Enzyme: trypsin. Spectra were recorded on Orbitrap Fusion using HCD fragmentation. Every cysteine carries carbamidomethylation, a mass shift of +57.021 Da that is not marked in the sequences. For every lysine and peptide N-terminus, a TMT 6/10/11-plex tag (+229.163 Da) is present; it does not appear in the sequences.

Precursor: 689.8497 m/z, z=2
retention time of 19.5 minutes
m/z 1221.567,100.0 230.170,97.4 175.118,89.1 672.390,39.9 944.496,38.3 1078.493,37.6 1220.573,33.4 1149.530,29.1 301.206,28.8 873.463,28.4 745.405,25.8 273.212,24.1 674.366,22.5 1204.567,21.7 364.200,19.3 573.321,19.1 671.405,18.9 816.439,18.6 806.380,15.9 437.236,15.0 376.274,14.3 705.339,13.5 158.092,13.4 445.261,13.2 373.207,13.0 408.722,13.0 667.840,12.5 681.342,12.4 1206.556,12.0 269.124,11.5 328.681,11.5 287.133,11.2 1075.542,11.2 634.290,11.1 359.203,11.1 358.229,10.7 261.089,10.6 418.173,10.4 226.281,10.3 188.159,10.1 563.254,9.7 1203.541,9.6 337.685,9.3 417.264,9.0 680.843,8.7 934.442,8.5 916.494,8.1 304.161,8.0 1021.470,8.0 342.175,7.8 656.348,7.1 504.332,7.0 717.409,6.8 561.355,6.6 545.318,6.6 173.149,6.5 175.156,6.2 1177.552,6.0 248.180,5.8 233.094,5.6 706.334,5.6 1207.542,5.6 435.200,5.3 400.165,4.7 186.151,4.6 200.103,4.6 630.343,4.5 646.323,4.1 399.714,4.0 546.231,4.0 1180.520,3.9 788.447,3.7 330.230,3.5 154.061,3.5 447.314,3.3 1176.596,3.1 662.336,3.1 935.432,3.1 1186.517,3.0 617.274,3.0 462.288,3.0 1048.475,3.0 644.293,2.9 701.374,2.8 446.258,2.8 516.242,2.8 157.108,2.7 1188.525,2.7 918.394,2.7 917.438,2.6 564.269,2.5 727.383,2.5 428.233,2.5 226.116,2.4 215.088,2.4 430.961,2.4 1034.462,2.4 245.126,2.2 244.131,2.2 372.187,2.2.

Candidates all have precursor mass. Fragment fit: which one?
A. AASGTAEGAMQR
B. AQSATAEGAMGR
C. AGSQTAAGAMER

Best fit: C

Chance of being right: 99%
Assigned peaks:
157.108  y1-H2O
158.092  y1-NH3
175.118  y1
200.103  int(AAG)
230.170  tag ion
233.094  int(ME-CO)
244.131  int(TAA)
261.089  int(ME)
273.212  a1
287.133  y2-NH3
301.206  b1
304.161  y2
330.230  a2
358.229  b2
372.187  int(QTAA)
417.264  a3
418.173  y3-NH3
435.200  y3
445.261  b3
546.231  y5-NH3
563.254  y5
573.321  b4
617.274  y6-NH3
634.290  y6
656.348  b5-H2O
674.366  b5
680.843  prec-H2O 2+
681.342  prec-NH3 2+
705.339  y7
717.409  a6
727.383  b6-H2O
745.405  b6
788.447  a7
806.380  y8
816.439  b7
873.463  b8
934.442  y9
944.496  b9
1021.470  y10
1075.542  b10
1078.493  y11
1204.567  b11